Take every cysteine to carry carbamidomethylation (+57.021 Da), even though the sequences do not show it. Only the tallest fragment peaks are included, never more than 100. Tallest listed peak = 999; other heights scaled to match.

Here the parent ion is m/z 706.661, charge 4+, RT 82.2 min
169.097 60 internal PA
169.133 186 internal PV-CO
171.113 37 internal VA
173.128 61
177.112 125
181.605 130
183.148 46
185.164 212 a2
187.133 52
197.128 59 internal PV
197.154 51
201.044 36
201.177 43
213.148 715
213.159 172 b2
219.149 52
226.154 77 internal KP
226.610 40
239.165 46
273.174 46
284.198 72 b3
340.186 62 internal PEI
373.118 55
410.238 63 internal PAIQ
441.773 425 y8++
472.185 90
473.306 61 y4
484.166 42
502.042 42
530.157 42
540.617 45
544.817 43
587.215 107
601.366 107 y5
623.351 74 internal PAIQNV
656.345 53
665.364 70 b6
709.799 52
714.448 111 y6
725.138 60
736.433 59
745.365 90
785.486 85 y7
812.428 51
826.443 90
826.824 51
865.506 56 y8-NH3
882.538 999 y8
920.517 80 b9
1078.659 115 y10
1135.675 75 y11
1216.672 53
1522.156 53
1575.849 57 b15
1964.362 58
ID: LVAFSFVGVKPEIMGIGPVPAIQNVLK - 90%
Modifications: none; Elemental formula: C134H219N31O33S; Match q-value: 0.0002; From protein: HL08109p (Acaa, Q9VL70); Precursor neutral mass: 2822.615 Da; Stretches of unproven order: L1-V2, F4-F6, V7-V9, K10-G15, P18-V19, N24-K27

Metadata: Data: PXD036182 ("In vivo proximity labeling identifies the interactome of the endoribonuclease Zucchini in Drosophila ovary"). Taxonomy: Drosophila melanogaster. Conditions of this sample: material: ovary; extract: streptavidin-enriched biotinylated peptides. The digestion used trypsin. Fragment spectra were generated by HCD and measured on Orbitrap Eclipse.